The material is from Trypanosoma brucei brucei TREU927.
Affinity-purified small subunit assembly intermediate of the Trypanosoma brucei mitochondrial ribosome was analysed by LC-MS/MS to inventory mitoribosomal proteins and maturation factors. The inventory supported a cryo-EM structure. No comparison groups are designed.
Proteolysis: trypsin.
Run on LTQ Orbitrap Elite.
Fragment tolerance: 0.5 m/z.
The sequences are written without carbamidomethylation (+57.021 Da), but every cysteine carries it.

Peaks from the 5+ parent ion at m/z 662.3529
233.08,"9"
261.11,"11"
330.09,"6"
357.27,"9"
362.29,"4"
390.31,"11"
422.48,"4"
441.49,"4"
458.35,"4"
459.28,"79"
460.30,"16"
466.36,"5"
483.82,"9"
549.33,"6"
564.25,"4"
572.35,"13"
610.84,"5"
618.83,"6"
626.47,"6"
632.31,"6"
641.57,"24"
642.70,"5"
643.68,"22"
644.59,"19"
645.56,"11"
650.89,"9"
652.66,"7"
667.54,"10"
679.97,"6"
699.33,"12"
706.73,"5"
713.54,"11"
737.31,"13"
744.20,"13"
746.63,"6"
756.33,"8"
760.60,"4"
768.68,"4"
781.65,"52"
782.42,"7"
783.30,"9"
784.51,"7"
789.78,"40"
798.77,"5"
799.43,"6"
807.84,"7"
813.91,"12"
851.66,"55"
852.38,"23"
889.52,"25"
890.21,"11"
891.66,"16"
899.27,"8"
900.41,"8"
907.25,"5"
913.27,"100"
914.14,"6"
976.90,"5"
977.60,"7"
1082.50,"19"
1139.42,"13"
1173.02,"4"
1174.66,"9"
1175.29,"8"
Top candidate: no reliable match
Measured neutral mass: 3306.728 Da